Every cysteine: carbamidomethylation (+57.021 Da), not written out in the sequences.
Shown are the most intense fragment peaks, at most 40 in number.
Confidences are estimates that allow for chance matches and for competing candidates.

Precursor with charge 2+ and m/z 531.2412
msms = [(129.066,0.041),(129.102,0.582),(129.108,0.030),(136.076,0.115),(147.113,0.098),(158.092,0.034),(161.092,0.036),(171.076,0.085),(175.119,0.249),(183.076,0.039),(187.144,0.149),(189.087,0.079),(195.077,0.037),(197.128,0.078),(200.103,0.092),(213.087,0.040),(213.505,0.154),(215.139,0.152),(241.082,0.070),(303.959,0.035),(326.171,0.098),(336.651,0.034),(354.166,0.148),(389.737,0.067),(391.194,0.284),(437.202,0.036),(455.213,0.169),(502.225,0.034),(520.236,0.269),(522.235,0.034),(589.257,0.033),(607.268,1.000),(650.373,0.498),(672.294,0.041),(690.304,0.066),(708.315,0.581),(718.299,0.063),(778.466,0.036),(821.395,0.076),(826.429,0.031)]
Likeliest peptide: (pyro)-QELTSESER
Chance of being right: 0.99
Modifications: cyclisation to pyroglutamate on the N-terminus; Calculated mass: 1060.4673 Da; Matched intensity: 66%; Bonds covered: 6 of 8; From protein: Adenylate kinase isoenzyme 5 (Ak5, Q920P5); Protein positions: 413-421; Organism: Mus musculus; Observed mass: 1060.468 Da
Identified fragments: 158.092 = y1-NH3; 161.092 = int. TS-CO; 171.076 = int. TS-H2O; 175.119 = y1; 187.144 = int. LT-CO; 189.087 = int. TS; 197.128 = int. LT-H2O; 213.087 = a2; 215.139 = int. LT; 241.082 = b2; 326.171 = a3; 354.166 = b3; 391.194 = y3; 437.202 = b4-H2O; 455.213 = b4; 502.225 = y4-H2O; 520.236 = y4; 522.235 = parent-H2O^2; 589.257 = y5-H2O; 607.268 = y5; 690.304 = y6-H2O; 708.315 = y6; 821.395 = y7

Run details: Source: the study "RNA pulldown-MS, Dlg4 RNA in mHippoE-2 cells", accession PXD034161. Sample from Mus musculus. The study seeks RNA-binding proteins that prefer m6A-modified RNA, using a biotinylated RNA bait from a known m6A site in the Dlg4 (PSD-95) mRNA 3'-UTR. Lysates of a mouse hippocampal cell line were pulled down with m6A-RNA, unmodified A-RNA or no RNA, and the eluates were compared by proteomics. Experimental condition: strain: mHippoE-2; material: hippocampal cell line lysate; extract: RNA pulldown, streptavidin-agarose, biotin elution. For digestion, trypsin was used. These spectra were measured on Q Exactive HF.